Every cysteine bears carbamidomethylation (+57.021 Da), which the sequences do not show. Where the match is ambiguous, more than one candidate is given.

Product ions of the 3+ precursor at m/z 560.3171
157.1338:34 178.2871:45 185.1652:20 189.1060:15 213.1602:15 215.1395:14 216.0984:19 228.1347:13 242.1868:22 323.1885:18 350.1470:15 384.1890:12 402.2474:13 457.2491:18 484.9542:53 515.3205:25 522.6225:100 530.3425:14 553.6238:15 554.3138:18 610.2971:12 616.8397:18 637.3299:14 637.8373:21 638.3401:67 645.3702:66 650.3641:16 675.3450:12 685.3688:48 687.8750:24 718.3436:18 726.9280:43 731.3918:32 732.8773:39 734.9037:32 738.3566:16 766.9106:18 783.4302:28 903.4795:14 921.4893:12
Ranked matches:
1) IPVHMIETIN[Deamidated]KLNR (confidence 0.99)
PTMs: deamidation on N10; Chemical formula: C74H127N21O21S; Error: +3.5 ppm; Explained intensity: 38%; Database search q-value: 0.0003; Species: Escherichia coli
Fragment matches:
ion	m/z
y5++	323.1885
y3	402.2474
y11+++	457.2491
y13+++	522.6225
y4	530.3425
prec-H2O+++	554.3138
y10++	616.8397
y5	645.3702
y11++	685.3688
y12++	734.9037
y13++	783.4302
b8-H2O	903.4795
b8	921.4893

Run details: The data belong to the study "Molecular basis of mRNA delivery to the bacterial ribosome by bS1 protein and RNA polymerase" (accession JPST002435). Source species: Escherichia coli. Conditions of this sample: fraction: peptide SEC fraction 10. Protease for the digest: trypsin. Spectra from Orbitrap Fusion Lumos, fragmentation method HCD.